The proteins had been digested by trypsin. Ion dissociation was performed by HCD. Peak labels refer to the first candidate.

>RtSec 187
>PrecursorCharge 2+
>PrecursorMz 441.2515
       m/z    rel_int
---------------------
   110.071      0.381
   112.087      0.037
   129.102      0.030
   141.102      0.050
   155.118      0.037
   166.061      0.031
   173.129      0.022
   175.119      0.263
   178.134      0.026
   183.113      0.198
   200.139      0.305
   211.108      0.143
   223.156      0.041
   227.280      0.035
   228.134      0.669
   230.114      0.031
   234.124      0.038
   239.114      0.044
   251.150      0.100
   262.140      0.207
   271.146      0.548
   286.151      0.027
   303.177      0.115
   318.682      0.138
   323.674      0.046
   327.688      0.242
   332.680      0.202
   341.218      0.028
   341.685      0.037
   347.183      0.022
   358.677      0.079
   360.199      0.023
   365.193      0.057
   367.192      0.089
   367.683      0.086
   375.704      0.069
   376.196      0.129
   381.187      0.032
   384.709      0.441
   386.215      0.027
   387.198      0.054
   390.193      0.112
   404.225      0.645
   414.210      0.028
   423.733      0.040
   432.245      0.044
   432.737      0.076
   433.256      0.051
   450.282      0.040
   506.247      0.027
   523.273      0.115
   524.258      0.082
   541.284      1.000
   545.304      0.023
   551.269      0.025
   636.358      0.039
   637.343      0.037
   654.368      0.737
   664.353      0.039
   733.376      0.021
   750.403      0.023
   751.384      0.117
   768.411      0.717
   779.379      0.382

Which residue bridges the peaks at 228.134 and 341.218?
It works out to 113.084, which fits leucine or isoleucine (L/I) (residue mass 113.084).

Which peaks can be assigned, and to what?
541.284 (y_4), 654.368 (y_5), 768.411 (y_6), 228.134 (b_2), 404.225 (y_3), 271.146 (y_4++), 384.709 (y_6++), 110.071 (imm(H)), 200.139 (a_2), 175.119 (y_1), 327.688 (y_5++), 262.140 (y_4-H2O++), 211.108 (b_2-NH3), 318.682 (y_5-H2O++), 376.196 (y_6-NH3++), 751.384 (y_6-NH3), 523.273 (y_4-H2O), 303.177 (y_2), 251.150 (int LH), 524.258 (y_4-NH3), 432.737 (prec-NH3++), 375.704 (y_6-H2O++), 365.193 (int NLH), 387.198 (y_3-NH3), 239.114 (int HT), 432.245 (prec-H2O++), 223.156 (int LH-CO), 636.358 (y_5-H2O), 112.087 (imm(R-NH3)), 637.343 (y_5-NH3), 230.114 (int TQ), 341.218 (b_3), 286.151 (y_2-NH3), 386.215 (y_3-H2O), 750.403 (y_6-H2O)

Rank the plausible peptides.
INLHTQR
Estimated confidence: confident
Runners-up: none found

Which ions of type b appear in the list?
b2 and b3.